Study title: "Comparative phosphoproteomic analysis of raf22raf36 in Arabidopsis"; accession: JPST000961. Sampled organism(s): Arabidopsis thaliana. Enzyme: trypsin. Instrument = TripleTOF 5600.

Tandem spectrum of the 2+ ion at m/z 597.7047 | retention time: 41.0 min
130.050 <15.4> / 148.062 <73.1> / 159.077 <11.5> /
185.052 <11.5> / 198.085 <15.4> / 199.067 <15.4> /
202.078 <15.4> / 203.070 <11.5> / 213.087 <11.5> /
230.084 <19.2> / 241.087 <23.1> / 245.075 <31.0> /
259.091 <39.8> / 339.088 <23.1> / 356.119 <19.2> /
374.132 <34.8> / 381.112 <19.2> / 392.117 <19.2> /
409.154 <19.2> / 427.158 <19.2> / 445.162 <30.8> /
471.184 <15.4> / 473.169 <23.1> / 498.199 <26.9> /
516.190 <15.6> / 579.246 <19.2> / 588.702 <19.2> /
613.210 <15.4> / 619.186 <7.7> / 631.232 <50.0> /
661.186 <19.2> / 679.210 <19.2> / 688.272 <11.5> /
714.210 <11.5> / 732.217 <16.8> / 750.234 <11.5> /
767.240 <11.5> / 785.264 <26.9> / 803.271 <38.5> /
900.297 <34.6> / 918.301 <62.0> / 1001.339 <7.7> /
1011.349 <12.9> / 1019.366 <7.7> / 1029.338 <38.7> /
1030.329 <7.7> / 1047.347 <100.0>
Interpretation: ASGGGDADGDDEE
Est. probability: 99%
Other contenders: none found
Molecular formula: C43H63N13O27 | Theoretical neutral mass: 1193.3956 Da | Error: -0.7 ppm | Bonds covered: 7 of 12 | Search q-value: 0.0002 | Organism: Arabidopsis thaliana | Observed mass: 1193.395 Da
Assignments:
ion	m/z
b12	1047.35
y1	148.06
b11	918.30
b8	631.23
y2-H2O	259.09
b12-H2O	1029.34
b10	803.27
b11-H2O	900.30
internal-DE	245.08
b6	445.16
b7-H2O	498.20
b10-H2O	785.26
b6-H2O	427.16
p-H2O++	588.70
y6-H2O	661.19
y6	679.21
y7-H2O	732.22
y1-H2O	130.05
b3-H2O	198.09
b8-H2O	613.21
b2	159.08
y7	750.23